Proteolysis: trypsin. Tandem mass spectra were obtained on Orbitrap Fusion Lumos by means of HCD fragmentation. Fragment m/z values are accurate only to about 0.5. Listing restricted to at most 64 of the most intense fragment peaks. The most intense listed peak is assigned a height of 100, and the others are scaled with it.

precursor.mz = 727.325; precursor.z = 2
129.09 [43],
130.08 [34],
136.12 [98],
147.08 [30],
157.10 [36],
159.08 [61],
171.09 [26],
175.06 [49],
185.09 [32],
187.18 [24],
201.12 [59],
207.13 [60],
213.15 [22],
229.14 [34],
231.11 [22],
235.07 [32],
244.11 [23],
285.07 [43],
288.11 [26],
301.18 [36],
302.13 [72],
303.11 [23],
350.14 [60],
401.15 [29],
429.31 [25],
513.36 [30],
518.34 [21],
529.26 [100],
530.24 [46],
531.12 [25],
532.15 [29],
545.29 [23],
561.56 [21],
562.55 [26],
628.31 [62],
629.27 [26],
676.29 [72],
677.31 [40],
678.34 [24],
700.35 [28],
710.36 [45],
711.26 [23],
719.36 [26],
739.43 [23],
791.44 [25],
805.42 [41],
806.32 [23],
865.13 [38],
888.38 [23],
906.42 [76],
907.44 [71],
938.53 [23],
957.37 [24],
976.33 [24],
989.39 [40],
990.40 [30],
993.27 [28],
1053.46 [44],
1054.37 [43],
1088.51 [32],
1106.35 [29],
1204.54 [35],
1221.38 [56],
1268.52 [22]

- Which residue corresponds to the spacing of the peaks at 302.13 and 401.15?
  For a gap of 99.02, the match is valine (V), with residue mass 99.07.

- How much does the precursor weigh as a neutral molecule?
  1452.635 Da [(m/z − 1.00728) × 2].

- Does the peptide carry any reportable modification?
  Affirmative: oxidation on M4.

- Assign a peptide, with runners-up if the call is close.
  WDVM[Oxidation]TEFPQER - 99%

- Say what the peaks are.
  529.26: y_4 | 906.42: y_7 | 302.13: b_2 | 676.29: y_5 | 175.06: y_1 | 530.24: y_4 M+1 | 1053.46: y_8 | 805.42: y_6 | 677.31: y_5 M+1 | 157.10: y_1-18 | 401.15: b_3 | 888.38: y_7-18 | 806.32: y_6 M+1 | 518.34: y_8-18^2+

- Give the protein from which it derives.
  Kelch-like protein 41 (KLHL41, O60662), residues 522 to 532.

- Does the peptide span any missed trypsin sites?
  None.